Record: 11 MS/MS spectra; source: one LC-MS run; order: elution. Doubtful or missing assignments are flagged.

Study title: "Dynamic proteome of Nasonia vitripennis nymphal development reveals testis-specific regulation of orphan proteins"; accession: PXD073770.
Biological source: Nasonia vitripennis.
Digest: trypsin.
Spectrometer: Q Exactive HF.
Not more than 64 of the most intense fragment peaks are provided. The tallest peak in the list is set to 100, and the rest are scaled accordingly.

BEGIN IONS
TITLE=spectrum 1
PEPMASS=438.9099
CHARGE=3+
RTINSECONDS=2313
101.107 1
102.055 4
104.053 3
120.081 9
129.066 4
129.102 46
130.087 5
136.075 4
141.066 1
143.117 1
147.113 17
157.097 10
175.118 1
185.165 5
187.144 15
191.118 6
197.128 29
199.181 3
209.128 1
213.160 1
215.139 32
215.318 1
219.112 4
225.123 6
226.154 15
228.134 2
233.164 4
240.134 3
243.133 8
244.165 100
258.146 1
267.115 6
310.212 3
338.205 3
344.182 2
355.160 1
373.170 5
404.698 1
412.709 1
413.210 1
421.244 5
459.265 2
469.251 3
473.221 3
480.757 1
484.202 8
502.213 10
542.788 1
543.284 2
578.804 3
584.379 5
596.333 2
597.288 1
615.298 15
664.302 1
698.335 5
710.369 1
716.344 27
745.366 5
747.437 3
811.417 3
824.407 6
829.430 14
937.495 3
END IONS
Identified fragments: [(129.102, "a2"), (157.097, "b2"), (120.081, "Imm-F"), (824.407, "y7"), (469.251, "y8 2+"), (937.495, "y8"), (543.284, "y9 2+ isotope"), (228.134, "b3"), (596.333, "y5"), (459.265, "y4"), (413.210, "y7 2+ isotope"), (710.369, "y6"), (412.709, "y7 2+"), (175.118, "y1"), (542.788, "y9 2+")]
Assignment: GVAFINNHNLGR isolated at M+3 (highly likely, 90%)
Residues the ladder does not order: G1-V2, N9-G11

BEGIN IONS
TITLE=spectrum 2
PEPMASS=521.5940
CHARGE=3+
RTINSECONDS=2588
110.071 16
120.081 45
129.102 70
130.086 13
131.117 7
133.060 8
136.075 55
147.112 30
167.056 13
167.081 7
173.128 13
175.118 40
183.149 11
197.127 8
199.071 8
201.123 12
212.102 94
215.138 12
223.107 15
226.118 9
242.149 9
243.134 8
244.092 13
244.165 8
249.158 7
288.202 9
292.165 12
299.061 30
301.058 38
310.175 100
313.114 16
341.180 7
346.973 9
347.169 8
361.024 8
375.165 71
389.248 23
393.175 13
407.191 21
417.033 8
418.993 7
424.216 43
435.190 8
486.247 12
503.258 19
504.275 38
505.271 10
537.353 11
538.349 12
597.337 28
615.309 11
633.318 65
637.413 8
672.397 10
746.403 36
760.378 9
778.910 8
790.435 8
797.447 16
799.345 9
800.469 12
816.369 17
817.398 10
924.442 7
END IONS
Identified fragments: [(633.318, "y5"), (175.118, "y1"), (504.275, "y4"), (746.403, "y6"), (389.248, "y3"), (816.369, "b7"), (615.309, "y5-H2O"), (799.345, "b7-NH3"), (288.202, "y2"), (226.118, "b2-H2O")]
Assignment: DKIENSEIEDTLR isolated at M+1 (almost certain, 98%)
Residues the ladder does not order: D1-E7

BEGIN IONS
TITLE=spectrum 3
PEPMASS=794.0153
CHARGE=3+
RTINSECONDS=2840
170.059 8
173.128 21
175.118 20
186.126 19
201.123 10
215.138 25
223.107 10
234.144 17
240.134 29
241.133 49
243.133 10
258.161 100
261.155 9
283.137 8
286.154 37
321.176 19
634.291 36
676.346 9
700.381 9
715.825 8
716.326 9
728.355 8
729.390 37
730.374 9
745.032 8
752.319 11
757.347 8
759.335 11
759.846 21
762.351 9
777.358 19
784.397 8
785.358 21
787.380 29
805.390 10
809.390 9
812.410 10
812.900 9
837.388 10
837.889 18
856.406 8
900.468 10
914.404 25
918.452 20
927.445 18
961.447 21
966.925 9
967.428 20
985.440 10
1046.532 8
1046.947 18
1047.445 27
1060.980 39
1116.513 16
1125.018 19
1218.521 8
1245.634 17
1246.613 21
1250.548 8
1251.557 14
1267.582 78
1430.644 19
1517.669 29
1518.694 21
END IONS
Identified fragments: [(258.161, "a2"), (1267.582, "y11"), (286.154, "b2"), (634.291, "y11 2+"), (1517.669, "y13"), (1047.445, "y19 2+ isotope"), (914.404, "y7"), (967.428, "y8-H2O"), (777.358, "y6"), (1430.644, "y12"), (1046.947, "y19 2+"), (837.889, "y15 2+ isotope"), (1251.557, "y11-NH3 isotope"), (759.335, "y13 2+"), (837.388, "y15 2+"), (985.440, "y8"), (966.925, "y18 2+"), (716.326, "y12 2+ isotope"), (261.155, "y2"), (283.137, "internal PNA"), (1250.548, "y11-NH3"), (715.825, "y12 2+")]
Assignment: WVC[Carbamidomethyl]GSDGVSYPNAAHLNC[Carbamidomethyl]ENK isolated at M+2 (almost certain, 99%)
Residues the ladder does not order: W1-V2, G4-D6, G7-V8, P11-A13, L16-E19, N20-K21

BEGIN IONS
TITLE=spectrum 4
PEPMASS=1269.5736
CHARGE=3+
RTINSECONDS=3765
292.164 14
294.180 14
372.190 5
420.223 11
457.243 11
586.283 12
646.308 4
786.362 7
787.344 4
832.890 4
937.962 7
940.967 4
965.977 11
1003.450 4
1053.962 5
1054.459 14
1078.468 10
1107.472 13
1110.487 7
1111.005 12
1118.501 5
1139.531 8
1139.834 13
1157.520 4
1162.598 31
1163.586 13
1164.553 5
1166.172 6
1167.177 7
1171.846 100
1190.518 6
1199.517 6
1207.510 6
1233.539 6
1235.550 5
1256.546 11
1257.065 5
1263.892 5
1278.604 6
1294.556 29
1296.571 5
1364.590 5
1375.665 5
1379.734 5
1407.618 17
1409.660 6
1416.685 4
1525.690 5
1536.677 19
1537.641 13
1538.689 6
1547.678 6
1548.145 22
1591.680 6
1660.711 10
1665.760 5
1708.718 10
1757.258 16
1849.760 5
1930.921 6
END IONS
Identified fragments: [(1171.846, "y29 3+"), (1294.556, "y10"), (1536.677, "y12"), (1407.618, "y11"), (1757.258, "y29 2+"), (292.164, "b2"), (294.180, "y2"), (586.283, "y4"), (420.223, "internal PPPQ"), (457.243, "y3"), (1708.718, "y28 2+"), (1078.468, "y8"), (786.362, "y6"), (1547.678, "y25 2+"), (1190.518, "b20-H2O 2+"), (1199.517, "b20 2+"), (1207.510, "y9"), (1409.660, "b12"), (372.190, "b3-NH3"), (832.890, "y13 2+")]
Assignment: YKPPPQPEQQTDDTQEEEKEISEYEAEEYFK isolated at M+2 (highly likely, 85%) or other (less likely, 15%)
Residues the ladder does not order: Y1-K2, P4-Q6, P7-D12, D13-E18, Y24-E25, A26-E27, F30-K31

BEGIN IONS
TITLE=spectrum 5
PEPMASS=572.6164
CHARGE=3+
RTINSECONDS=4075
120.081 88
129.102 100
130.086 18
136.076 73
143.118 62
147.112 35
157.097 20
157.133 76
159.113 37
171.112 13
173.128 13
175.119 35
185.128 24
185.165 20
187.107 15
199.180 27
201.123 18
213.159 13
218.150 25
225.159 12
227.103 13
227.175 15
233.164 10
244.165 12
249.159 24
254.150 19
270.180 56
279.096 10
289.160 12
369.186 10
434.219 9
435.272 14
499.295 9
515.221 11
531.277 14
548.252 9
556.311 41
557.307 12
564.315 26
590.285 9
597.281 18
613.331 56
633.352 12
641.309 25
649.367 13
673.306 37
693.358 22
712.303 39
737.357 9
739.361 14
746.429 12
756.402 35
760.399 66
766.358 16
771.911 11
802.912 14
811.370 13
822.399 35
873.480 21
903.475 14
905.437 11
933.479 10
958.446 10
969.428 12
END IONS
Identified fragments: [(120.081, "Imm-F"), (136.076, "Imm-Y"), (712.303, "y5"), (756.402, "b6"), (175.119, "y1"), (597.281, "y4"), (903.475, "b7"), (739.361, "b6-NH3"), (811.370, "y6"), (369.186, "b3-NH3"), (958.446, "y7"), (434.219, "y3"), (499.295, "b4")]
Assignment: RTQLQEFVDYVC[Carbamidomethyl]R isolated at M+2 (almost certain, 99%)
Residues the ladder does not order: R1-L4, Q5-E6, V11-C12

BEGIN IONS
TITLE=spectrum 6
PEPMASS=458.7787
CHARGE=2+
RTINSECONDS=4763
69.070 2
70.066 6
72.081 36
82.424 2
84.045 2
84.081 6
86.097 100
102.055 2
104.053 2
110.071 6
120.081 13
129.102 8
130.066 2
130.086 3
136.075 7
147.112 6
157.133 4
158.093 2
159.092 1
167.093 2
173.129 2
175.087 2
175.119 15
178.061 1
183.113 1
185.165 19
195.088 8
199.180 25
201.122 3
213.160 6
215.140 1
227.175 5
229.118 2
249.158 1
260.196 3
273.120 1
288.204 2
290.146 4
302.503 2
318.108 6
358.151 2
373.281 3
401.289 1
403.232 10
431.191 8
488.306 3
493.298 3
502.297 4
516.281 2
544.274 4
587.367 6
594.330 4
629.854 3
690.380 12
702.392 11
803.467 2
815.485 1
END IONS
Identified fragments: [(86.097, "Imm-L/I"), (199.180, "a2"), (690.380, "y5"), (129.102, "y1-H2O"), (431.191, "internal IW[Oxidation]D"), (147.112, "y1"), (84.081, "Imm-K-NH3"), (318.108, "internal W[Oxidation]D"), (227.175, "b2"), (544.274, "b4"), (488.306, "y4"), (201.122, "internal DL-CO"), (373.281, "y3"), (130.086, "y1-NH3"), (260.196, "y2"), (803.467, "y6"), (229.118, "internal DL"), (516.281, "a4"), (159.092, "Imm-W")]
Assignment: IIW[Oxidation]DLIK (more likely than not, 75%) or other (less likely, 25%)

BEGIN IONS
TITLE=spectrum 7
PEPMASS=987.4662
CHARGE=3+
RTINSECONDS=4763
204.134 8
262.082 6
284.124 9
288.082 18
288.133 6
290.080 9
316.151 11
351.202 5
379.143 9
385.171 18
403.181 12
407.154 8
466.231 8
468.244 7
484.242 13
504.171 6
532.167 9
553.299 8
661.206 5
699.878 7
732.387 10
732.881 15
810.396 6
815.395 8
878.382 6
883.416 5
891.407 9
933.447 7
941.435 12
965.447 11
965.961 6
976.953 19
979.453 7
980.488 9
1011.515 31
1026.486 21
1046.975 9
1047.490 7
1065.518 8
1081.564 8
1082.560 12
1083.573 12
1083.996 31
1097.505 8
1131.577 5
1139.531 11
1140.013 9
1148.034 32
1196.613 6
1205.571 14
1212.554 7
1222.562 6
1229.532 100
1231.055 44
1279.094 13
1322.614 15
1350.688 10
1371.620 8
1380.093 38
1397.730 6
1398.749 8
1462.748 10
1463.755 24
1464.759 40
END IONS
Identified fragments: [(1148.034, "y19 2+"), (1083.996, "y18 2+"), (1026.486, "y17 2+"), (976.953, "y16 2+"), (385.171, "b4-H2O"), (1322.614, "y22 2+"), (1279.094, "y21 2+"), (484.242, "b5-H2O"), (403.181, "b4"), (941.435, "y15 2+"), (316.151, "b3"), (407.154, "internal YQD"), (1371.620, "y23-NH3 2+")]
Assignment: TVDSVYQDVATAEEC[Carbamidomethyl]RELC[Carbamidomethyl]LNSPFR isolated at M+1 (highly likely, 90%)
Residues the ladder does not order: T1-D3, V5-Y6, T11-R25

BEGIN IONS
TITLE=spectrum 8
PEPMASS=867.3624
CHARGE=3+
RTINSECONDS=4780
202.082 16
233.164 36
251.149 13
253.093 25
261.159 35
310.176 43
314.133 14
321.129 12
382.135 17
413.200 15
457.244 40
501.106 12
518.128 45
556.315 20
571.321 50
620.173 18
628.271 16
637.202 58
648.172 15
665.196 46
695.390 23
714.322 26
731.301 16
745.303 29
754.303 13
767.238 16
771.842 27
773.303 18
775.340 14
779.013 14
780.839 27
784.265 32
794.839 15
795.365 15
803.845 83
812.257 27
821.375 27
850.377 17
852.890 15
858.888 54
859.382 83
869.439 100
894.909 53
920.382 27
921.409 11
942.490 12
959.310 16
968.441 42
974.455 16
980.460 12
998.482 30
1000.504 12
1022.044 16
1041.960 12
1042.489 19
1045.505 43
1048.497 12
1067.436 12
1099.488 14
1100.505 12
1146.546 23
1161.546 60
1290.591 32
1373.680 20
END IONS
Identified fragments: [(869.439, "y7"), (1161.546, "y9"), (637.202, "a5"), (894.909, "y14 2+"), (665.196, "b5"), (518.128, "b4"), (310.176, "y2"), (968.441, "y15 2+"), (457.244, "y3"), (1290.591, "y10"), (998.482, "y8"), (821.375, "y13 2+"), (771.842, "y12 2+"), (812.257, "b6"), (714.322, "y11 2+"), (556.315, "y4"), (382.135, "internal DHE"), (413.200, "internal PSEV"), (648.172, "b5-NH3"), (314.133, "internal EPS"), (1099.488, "y17 2+"), (779.013, "y18 3+"), (501.106, "b4-NH3")]
Assignment: NC[Trioxidation]HDFFFVDHEYEPSEVFYK (highly likely, 85%) or other (less likely, 15%)
Error: +0.6 ppm
Residues the ladder does not order: N1-C2, P14-E16, Y19-K20

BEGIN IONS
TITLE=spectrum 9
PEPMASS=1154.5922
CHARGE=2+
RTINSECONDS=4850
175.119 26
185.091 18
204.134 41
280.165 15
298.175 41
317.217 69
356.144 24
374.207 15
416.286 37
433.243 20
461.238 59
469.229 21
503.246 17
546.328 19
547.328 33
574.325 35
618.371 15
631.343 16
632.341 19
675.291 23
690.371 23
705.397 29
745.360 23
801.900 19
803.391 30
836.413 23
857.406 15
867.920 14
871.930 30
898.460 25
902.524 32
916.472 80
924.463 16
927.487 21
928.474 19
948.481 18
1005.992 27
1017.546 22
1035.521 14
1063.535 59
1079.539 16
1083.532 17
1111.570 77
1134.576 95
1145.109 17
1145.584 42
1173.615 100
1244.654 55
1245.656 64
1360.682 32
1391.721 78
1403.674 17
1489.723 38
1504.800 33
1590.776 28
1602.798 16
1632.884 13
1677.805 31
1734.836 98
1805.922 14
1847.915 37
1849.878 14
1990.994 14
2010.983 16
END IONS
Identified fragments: [(1173.615, "y11"), (1134.576, "b11"), (916.472, "b9"), (1391.721, "y13"), (317.217, "y3"), (1245.656, "y12 isotope"), (1063.535, "b10"), (1244.654, "y12"), (1145.584, "precursor-NH3 2+"), (204.134, "y2"), (1489.723, "b14"), (416.286, "y4"), (547.328, "y5"), (1504.800, "y14"), (1360.682, "b13"), (803.391, "b8"), (871.930, "b17-H2O 2+"), (705.397, "y7"), (898.460, "b9-H2O"), (356.144, "internal PEE"), (745.360, "b14 2+"), (675.291, "b7"), (836.413, "b16-H2O 2+"), (469.229, "internal PEEI"), (801.900, "b15 2+"), (503.246, "b5"), (1145.109, "precursor-H2O 2+"), (1602.798, "b15"), (618.371, "y6"), (1990.994, "b19"), (1632.884, "y15")]
Assignment: VSTSQGDKIFAPEEISAMVLGK isolated at M+1 (almost certain, 99%)
Residues the ladder does not order: V1-Q5, G6-D7, P12-E13, G21-K22

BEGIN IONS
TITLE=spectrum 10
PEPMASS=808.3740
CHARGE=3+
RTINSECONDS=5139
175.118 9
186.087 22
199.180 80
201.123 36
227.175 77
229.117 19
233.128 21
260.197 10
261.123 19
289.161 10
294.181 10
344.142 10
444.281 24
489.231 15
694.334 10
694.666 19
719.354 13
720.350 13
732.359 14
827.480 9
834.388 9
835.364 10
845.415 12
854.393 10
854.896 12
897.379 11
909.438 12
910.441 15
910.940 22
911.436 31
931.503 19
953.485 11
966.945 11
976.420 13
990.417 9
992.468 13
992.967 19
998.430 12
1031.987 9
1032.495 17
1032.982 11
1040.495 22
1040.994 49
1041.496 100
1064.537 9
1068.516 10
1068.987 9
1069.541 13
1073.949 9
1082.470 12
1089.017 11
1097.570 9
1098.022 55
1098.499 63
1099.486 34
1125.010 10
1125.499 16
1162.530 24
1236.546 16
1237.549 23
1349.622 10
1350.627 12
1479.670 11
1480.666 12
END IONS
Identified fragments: [(1041.496, "y16 2+ 2nd isotope"), (1098.022, "y17 2+"), (1040.994, "y16 2+ isotope"), (201.123, "a2"), (444.281, "y4"), (1162.530, "y18 2+"), (1040.495, "y16 2+"), (229.117, "b2"), (931.503, "y8"), (1032.495, "y16-NH3 2+ isotope"), (1082.470, "b17 2+"), (966.945, "y15 2+"), (897.379, "b14 2+"), (1089.017, "y17-H2O 2+"), (260.197, "y2"), (344.142, "b3"), (990.417, "b15 2+"), (1031.987, "y16-NH3 2+"), (1073.949, "b17-NH3 2+")]
Assignment: VEDFDWDRPFYPGFWPSLK, carrying a sodium ion in place of a proton (+21.982 Da) at an undetermined site (about even, 40%) or other (about even, 60%)

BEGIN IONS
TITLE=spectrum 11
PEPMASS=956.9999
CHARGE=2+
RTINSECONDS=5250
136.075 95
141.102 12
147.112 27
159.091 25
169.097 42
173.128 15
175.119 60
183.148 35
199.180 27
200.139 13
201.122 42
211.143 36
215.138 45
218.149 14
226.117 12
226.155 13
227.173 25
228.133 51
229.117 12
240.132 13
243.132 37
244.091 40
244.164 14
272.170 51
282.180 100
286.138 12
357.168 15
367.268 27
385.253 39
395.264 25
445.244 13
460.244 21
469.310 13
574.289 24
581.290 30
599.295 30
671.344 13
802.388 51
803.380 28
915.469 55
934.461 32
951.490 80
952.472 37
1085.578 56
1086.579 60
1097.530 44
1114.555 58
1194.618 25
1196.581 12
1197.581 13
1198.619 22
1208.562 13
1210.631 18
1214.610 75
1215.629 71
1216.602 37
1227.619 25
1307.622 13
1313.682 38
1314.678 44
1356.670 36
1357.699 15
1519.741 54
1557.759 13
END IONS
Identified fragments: [(1214.610, "y11"), (175.119, "y1"), (1086.579, "y10 isotope"), (1085.578, "y10"), (915.469, "y8"), (272.170, "y2"), (802.388, "y7"), (215.138, "a2"), (1314.678, "y12 isotope"), (385.253, "y3"), (1313.682, "y12"), (243.132, "b2"), (599.295, "b5"), (581.290, "b5-H2O"), (1197.581, "y11-NH3"), (671.344, "y6"), (286.138, "internal VEG")]
Assignment: EILNEVEGLIMNGDLPR isolated at M+1 (almost certain, 99%)
Residues the ladder does not order: E1-I2, L3-E5, G8-L9, N12-D14